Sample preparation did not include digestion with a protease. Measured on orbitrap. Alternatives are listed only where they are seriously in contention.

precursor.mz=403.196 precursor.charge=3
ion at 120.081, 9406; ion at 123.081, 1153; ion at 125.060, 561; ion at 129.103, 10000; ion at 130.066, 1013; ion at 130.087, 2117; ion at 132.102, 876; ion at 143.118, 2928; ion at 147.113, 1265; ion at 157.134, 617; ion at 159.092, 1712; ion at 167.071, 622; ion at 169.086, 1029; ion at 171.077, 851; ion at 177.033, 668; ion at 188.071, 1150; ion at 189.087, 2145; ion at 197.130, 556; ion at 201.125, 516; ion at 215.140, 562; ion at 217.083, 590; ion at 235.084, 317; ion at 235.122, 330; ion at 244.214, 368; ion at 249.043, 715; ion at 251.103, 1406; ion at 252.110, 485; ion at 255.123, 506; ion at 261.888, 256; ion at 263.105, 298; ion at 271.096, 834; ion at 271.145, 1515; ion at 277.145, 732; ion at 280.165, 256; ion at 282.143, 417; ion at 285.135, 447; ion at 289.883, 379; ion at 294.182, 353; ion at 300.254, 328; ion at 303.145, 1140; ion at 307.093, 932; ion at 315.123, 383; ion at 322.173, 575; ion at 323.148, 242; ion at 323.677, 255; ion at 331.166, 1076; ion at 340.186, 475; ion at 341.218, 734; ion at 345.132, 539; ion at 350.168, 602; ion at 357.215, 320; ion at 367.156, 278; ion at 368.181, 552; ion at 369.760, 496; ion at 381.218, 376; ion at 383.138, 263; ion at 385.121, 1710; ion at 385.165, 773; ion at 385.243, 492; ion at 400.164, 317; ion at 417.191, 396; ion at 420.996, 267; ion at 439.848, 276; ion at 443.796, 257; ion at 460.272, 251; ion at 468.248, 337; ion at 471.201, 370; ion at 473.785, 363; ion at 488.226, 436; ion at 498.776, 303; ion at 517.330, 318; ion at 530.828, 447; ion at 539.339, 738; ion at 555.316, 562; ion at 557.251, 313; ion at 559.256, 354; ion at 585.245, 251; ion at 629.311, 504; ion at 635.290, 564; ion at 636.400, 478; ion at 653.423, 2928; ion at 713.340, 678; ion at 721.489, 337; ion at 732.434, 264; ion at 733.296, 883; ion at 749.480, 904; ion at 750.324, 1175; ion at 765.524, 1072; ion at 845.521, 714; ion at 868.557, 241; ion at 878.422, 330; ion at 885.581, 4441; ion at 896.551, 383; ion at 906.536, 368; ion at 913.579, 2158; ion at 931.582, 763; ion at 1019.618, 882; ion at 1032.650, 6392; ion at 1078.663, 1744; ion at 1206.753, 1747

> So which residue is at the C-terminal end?
F = phenylalanine.

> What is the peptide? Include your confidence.
SEIKDFANHF
Confidence: secure, 99%

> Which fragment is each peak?
120.081 F immonium | 189.087 a2 | 217.083 b2 | 285.135 y2-H2O | 303.145 y2 | 367.156 y6-NH3^2 | 400.164 y3-NH3 | 417.191 y3 | 471.201 y4-NH3 | 488.226 y4 | 635.290 y5 | 733.296 y6-NH3 | 750.324 y6 | 878.422 y7

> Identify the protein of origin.
Zinc finger protein 280D (ZNF280D, Q6N043), residues 631 to 640.